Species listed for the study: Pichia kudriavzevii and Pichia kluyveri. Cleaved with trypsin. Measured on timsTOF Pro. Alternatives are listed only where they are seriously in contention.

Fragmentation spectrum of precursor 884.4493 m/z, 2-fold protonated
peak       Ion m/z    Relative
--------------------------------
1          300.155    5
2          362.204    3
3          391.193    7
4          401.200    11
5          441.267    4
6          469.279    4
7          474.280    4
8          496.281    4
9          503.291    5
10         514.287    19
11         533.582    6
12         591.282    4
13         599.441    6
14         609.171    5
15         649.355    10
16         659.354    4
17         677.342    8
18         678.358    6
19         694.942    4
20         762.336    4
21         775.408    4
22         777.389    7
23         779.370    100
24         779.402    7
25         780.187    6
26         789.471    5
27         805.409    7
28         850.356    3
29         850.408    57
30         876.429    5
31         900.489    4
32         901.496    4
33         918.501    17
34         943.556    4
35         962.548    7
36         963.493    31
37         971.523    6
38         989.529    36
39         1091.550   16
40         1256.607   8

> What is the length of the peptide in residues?
15 residues long.

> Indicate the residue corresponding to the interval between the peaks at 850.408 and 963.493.
Gap: 113.085 | Match: leucine or isoleucine (L/I) | Residue mass: 113.084

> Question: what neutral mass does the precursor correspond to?
Applying (m/z − 1.00728) × 2 yields 1766.884 Da.

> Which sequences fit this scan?
TLGEIYQLAPQYSER
Conf.: 99%
Runners-up: none close

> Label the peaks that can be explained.
ion	m/z
y3	391.193
y6	779.370
y7	850.408
y8	963.493
y9	1091.550
y13 2+	777.389
b4	401.200
b5	514.287
b6	677.342
b7	805.409
b8	918.501
b9	989.529
y6-NH3	762.336
b5-H2O	496.281
b8-H2O	900.489
b9-H2O	971.523
a6	649.355
int(LGE)	300.155
b8-H2O isotope	901.496

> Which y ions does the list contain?
y3, y6, y7, y8, y9 and y13.

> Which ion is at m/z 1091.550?
At m/z 1091.550 the ion is y9, which denotes the last 9 residues (QLAPQYSER), charge 1+.

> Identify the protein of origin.
mannan endo-1,6-alpha-mannosidase (C5L36_0B08180, A0A2U9R2M8, Pichia kudriavzevii), residues 393 to 407; number of other genes with the same peptide: 1.